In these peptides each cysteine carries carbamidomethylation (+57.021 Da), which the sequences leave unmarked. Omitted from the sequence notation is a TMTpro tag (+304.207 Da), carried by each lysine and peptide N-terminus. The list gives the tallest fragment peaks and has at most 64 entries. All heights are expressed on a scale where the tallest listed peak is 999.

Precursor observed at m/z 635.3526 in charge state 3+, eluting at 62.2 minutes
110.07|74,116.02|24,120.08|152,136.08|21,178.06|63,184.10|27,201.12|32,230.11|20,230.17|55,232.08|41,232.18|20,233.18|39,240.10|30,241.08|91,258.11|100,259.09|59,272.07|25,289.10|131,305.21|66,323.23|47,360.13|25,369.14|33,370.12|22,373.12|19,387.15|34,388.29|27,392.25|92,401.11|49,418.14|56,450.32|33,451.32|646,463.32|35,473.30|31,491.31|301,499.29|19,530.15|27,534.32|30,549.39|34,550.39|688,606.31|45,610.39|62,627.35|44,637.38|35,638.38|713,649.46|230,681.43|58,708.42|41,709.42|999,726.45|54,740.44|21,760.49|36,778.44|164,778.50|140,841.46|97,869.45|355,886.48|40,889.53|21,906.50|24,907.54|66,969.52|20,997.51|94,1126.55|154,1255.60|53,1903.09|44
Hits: {"SVFACQEEVVK": "99%"}
Modifications: only the fixed ones; Precursor error: -0.6 ppm; Explained intensity: 83%; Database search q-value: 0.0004; Measured neutral mass: 1903.036 Da; Residues whose order the peaks leave open: none
Peak labels: imm. F 120.08; internal QE-CO 230.11; internal AC 232.08; internal QE-H2O 240.10; internal EE-H2O 241.08; internal QE 258.11; internal EE 259.09; internal CQ 289.10; whole tag 305.21; internal ACQ 360.13; internal QEE-H2O 369.14; internal QEE 387.15; b1 392.25; internal CQE 418.14; y1 451.32; a2 463.32; b2-H2O 473.30; b2 491.31; y2 550.39; a3 610.39; b3 638.38; y3 649.46; a4 681.43; b4 709.42; y4-H2O 760.49; y4 778.50; a5 841.46; b5 869.45; y5-H2O 889.53; y5 907.54; a6 969.52; b6 997.51; b7 1126.55; b8 1255.60

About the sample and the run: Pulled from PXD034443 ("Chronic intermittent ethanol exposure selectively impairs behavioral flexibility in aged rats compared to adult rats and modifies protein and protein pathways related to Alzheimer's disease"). The sample comes from Rattus norvegicus. Sample details: material: hippocampus; time: aged (70 weeks old at start); tmt mix: ethanol gavage and water gavage rats; fraction: 2. The proteins had been digested by trypsin. The instrument was Q Exactive HF.